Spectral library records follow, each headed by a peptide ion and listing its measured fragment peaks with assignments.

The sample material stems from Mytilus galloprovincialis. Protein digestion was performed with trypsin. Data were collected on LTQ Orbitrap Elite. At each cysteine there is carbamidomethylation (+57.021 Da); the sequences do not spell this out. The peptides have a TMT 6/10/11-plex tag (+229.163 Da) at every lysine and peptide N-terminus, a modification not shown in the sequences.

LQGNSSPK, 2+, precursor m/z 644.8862
- (186.153,1)
- (188.160,3)
- (201.223,1)
- (230.170,34) [tag ion]
- (251.248,16)
- (253.242,11)
- (253.254,12)
- (255.249,14)
- (257.256,31)
- (257.268,25)
- (259.262,28)
- (261.268,26)
- (315.203,2)
- (315.260,8) [a1]
- (343.255,9) [b1]
- (351.312,2)
- (376.276,3) [y1]
- (443.318,2) [a2]
- (445.808,100)
- (471.313,6) [b2]
- (473.329,18) [y2]
- (528.334,2) [b3]
- (560.361,4) [y3]
- (614.384,2) [a4]
- (642.377,5) [b4]
- (647.393,3) [y4]
- (701.413,3) [a5]
- (729.410,6) [b5]
- (761.433,1) [y5]
- (788.448,5) [a6]
- (816.443,6) [b6]
- (818.458,6) [y6]
- (930.494,2)
- (946.515,4) [y7]
- (1059.600,3)
- (1114.612,2)
- (1130.636,4)
- (1131.639,14)
- (1134.647,3)
- (1288.762,16) [p]
Probability correct: 99%